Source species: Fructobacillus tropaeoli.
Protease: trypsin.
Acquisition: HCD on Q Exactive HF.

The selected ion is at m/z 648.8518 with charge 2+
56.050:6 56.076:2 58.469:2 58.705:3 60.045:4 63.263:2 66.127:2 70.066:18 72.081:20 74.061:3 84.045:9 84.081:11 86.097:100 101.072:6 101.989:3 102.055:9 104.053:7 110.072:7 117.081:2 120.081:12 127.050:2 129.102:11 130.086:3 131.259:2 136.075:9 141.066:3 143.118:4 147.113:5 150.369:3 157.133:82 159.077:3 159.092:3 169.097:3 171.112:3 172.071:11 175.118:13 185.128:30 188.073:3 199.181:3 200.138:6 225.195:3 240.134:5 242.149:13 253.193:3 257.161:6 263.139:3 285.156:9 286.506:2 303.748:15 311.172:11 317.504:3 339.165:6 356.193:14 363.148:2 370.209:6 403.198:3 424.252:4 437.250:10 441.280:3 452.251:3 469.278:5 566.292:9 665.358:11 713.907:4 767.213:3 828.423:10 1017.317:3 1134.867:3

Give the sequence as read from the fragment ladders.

In neutral form, the 2+ precursor at m/z 648.8518 has a mass of 1295.689 Da.

The y series goes from the C-terminus, and its starting value is water plus a proton (19.018):
y1 175.118: +156.100 = R
y3 437.250: +262.132 = possibly V + Y (order not shown)
y4 566.292: +129.042 = E
y5 665.358: +99.066 = V
y6 828.423: +163.065 = Y
Last y -> MH+ (whole peptide): 468.27 = unidentified residues

For the b series, read from the N-terminus and start from a proton (1.007):
b2 185.128: +184.121 = possibly A + L/I (order not shown)
b3 242.149: +57.021 = G
b4 356.193: +114.044 = N
b5 469.278: +113.085 = L/I

Partial sequence: <184.121>GNLYVE<262.132>R. Each L may be isoleucine.

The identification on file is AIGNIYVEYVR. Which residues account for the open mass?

AI weighs 184.121, for the gap of 184.121.
YV weighs 262.132, for the gap of 262.132.
Its calculated mass is 1295.687 Da, and the precursor gives 1295.689.

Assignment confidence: secure
Annotation: imm. L/I 86.097; a2 157.133; b2 185.128; imm. V 72.081; b4 356.193; y1 175.118; b3 242.149; y5 665.358; int. GN 172.071; y6 828.423; y3 437.250; imm. E-H2O 84.045; imm. Y 136.075; y4 566.292; int. IGN 285.156; imm. E 102.055; y2-NH3 257.161; b4-NH3 339.165; b5 469.278; int. IG-CO 143.118; b5-NH3 452.251; int. IG 171.112; int. YV 263.139; a5 441.280